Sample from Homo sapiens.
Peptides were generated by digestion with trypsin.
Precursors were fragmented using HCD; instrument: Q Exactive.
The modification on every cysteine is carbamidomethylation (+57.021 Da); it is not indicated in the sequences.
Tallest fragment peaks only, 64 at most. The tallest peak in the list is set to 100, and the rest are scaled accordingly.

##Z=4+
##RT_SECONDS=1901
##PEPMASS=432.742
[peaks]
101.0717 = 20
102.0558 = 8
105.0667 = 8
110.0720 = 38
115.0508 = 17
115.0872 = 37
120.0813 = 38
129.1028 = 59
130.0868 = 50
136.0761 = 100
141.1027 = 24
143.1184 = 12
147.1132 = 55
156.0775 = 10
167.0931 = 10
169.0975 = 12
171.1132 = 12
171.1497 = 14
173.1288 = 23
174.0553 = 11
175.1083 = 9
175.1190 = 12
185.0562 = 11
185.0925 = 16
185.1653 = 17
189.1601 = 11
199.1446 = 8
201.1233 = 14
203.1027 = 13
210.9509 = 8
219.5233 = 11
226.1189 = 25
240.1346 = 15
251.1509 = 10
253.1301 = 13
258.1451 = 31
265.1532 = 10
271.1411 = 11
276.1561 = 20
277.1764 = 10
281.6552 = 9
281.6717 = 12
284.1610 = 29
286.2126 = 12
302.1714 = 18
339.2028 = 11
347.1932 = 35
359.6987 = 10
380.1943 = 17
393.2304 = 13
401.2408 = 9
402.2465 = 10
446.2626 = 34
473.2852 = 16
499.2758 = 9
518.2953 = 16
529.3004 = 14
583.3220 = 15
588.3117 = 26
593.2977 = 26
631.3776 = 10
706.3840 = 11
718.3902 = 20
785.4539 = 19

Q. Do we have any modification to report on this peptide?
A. Yes. Modification list: a diglycine remnant of ubiquitin on K12.

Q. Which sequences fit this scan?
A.
1) IEHPLQPQPGLK[+114.0429]EK, probability 99%

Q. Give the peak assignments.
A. 101.07: imm. Q | 102.06: imm. E | 110.07: imm. H | 129.10: y1-H2O | 130.09: y1-NH3 | 147.11: y1 | 258.15: y2-H2O | 276.16: y2 | 339.20: internal PLQ | 359.70: b6++ | 380.19: b3 | 393.23: y6++ | 518.30: y3 | 631.38: y4 | 718.39: b6 | 785.45: y6

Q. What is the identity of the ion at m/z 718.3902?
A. m/z 718.3902 is identified as b6, representing the first 6 residues (IEHPLQ), charge 1+.

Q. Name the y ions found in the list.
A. y1, y2, y3, y4 and y6.